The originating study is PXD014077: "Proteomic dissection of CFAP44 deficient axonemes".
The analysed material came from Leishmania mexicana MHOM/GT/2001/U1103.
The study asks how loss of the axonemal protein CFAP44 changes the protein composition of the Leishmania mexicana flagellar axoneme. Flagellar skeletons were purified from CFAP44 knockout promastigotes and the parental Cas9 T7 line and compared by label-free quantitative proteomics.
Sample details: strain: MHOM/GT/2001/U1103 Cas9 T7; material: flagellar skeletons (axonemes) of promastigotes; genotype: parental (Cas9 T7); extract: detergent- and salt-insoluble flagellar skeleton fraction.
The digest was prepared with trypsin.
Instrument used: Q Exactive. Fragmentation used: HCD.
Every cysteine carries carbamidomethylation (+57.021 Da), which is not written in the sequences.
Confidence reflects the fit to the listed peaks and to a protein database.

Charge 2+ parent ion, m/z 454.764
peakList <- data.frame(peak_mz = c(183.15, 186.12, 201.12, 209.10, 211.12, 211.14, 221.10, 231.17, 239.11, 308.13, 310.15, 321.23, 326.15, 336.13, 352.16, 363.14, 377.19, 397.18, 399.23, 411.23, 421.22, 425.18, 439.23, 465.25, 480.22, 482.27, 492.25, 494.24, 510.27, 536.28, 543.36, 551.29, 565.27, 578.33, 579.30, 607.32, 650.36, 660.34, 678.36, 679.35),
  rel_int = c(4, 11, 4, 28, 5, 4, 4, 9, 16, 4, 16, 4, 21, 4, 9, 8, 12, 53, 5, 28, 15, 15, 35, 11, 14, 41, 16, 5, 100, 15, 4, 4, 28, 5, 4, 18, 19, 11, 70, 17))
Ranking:
* ISTHAPAIV (prob. 0.99)
Elemental formula: C41H69N11O12
Calculated monoisotopic mass: 907.5127 Da
Bond coverage: 5 of 8
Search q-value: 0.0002
Protein: Putative 60S ribosomal protein L23 (LMXM_34_3790, E9B6Q7)
Residues: 131-139
Species: Leishmania mexicana
Measured neutral mass: 907.513 Da
Annotation:
y2: 231.17
b2: 201.12
b4: 439.23
b5: 510.27
b6: 607.32
b7: 678.36
b4-18: 421.22
b5-18: 492.25
b7-18: 660.34
a4: 411.23
a5: 482.27
a7: 650.36
internal-HA: 209.10
internal-TH-28: 211.12
internal-TH-18: 221.10
internal-TH: 239.11
internal-STH-18: 308.13
internal-THA: 310.15
internal-STH: 326.15
internal-HAPA: 377.19
internal-STHA: 397.18